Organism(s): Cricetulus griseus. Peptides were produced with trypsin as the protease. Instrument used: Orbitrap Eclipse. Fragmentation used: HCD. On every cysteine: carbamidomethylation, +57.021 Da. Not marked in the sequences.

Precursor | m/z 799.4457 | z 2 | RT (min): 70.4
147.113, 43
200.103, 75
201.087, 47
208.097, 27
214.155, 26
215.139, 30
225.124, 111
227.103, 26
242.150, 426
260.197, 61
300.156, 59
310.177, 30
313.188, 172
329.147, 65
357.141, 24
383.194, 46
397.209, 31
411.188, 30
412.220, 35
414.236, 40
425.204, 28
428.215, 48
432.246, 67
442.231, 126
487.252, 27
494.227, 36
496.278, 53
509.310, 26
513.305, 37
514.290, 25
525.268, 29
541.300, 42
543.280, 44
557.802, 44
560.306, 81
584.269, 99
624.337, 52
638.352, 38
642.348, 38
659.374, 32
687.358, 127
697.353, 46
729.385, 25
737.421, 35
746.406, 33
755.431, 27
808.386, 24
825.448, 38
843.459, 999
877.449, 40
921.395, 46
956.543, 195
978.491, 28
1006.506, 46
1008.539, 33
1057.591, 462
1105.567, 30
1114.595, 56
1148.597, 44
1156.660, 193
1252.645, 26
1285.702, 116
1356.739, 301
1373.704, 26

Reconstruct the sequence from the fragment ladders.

Neutral precursor mass: 1596.877 Da, from m/z 799.4457 at charge 2+.

Here is the y series, read from the C-terminus and starting from water plus a proton (19.018):
y1 147.113: +128.095 = K
y2 260.197: +113.084 = L/I
y4 432.246: +172.049 = a mass that would fit D + G
y5 560.306: +128.060 = Q
y6 659.374: +99.068 = V
y7 746.406: +87.032 = S
y8 843.459: +97.053 = P
y9 956.543: +113.084 = L/I
y10 1057.591: +101.048 = T
y11 1156.660: +99.069 = V
y12 1285.702: +129.042 = E
y13 1356.739: +71.037 = A
From: last y ion; to: whole peptide (MH+); difference: 241.15 = a mass that would fit L/I + Q

With a proton (1.007) as the starting point, the b ladder from the N-terminus reads:
b2 242.150: +241.143 = a mass that would fit L/I + Q
b3 313.188: +71.038 = A
b4 442.231: +129.043 = E
b5 541.300: +99.069 = V
b6 642.348: +101.048 = T
b7 755.431: +113.083 = L/I

Together the steps give [241.143 Da]AEVTLPSVQ[172.049 Da]LK, with each open stretch written as its mass. L is written for L/I.

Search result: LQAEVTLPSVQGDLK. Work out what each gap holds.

The gap of 241.143 is LQ, calculated 241.143.
The gap of 172.049 is GD, calculated 172.048.
Total: 1596.872 Da calculated, 1596.877 Da from the precursor.

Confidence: 0.99
Fragment matches:
mz,ion
147.113,y1
200.103,internal-QA
201.087,internal-AE
214.155,a2
215.139,internal-TL
225.124,b2-NH3
242.150,b2
260.197,y2
300.156,internal-AEV
313.188,b3
329.147,internal-QAE
412.220,internal-PSVQ
414.236,y4-H2O
425.204,b4-NH3
428.215,internal-QAEV
432.246,y4
442.231,b4
513.305,a5
541.300,b5
543.280,y5-NH3
560.306,y5
584.269,internal-PSVQGD
624.337,b6-H2O
642.348,b6
659.374,y6
729.385,y7-NH3
737.421,b7-H2O
746.406,y7
755.431,b7
825.448,y8-H2O
843.459,y8
956.543,y9
1057.591,y10
1156.660,y11
1285.702,y12
1356.739,y13
Apparently also in the isolation window: LLPQGLAVYASPENK (2+), giving y4 487.252, b5 509.310, y7 808.386, y9 978.491, y11 1148.597, y13 1373.704